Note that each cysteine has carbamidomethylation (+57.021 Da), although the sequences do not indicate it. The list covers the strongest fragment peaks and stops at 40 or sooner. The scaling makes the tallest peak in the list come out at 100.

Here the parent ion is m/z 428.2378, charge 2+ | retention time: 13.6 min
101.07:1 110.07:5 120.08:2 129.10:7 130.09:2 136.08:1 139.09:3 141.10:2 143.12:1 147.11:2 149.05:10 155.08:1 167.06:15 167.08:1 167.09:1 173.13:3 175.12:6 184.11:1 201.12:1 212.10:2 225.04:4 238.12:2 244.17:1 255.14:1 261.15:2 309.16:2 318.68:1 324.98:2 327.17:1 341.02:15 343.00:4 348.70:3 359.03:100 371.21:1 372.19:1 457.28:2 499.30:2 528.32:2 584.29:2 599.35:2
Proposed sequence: QQPLDVR, highly likely
Formula: C36H62N12O12 | Calculated monoisotopic mass: 854.4610 Da | Share of listed intensity explained: 5% | Backbone bonds with an ion: 2 of 6 | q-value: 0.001 | Neutral mass: 854.461 Da | Order not shown by the fragments: P3-V6
Interpreted peaks: y1 (175.12); y5 (599.35); y3-H2O (371.21); y3-NH3 (372.19); a1 (101.07)

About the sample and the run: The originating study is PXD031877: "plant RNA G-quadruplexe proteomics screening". The sample originates from Arabidopsis thaliana. Digested with trypsin. The measurements were made on Q Exactive HF-X.